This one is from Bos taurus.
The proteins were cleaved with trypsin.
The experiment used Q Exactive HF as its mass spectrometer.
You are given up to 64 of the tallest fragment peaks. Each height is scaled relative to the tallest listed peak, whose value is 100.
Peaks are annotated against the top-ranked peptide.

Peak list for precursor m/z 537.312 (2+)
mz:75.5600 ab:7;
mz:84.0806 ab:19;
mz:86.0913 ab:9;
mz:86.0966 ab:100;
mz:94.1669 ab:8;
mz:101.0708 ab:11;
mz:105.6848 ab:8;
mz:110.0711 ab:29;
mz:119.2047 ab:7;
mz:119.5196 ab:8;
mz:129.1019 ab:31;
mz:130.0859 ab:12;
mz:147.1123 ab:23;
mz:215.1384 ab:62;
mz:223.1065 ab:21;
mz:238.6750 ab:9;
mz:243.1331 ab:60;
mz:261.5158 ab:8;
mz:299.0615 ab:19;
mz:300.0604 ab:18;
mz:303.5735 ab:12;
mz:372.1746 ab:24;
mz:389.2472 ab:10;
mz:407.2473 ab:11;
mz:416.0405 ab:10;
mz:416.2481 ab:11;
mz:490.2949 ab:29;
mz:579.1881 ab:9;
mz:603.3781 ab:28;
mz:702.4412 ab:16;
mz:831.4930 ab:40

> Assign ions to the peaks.
147.1123: y1, 389.2472: y3, 490.2949: y4, 603.3781: y5, 702.4412: y6, 831.4930: y7, 416.2481: y7++, 243.1331: b2, 372.1746: b3, 129.1019: y1-H2O, 130.0859: y1-NH3, 407.2473: y7-H2O++, 215.1384: a2, 84.0806: Imm-K-NH3, 86.0966: Imm-L/I

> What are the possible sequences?
LEEVLTNKK
Confidence: confident, 99%
Alternatives: nothing close

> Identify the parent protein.
Glutathione-dependent dehydroascorbate reductase (LOC785216, E1BJ08), residues 256 to 264.

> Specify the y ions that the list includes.
y1, y3, y4, y5, y6 and y7.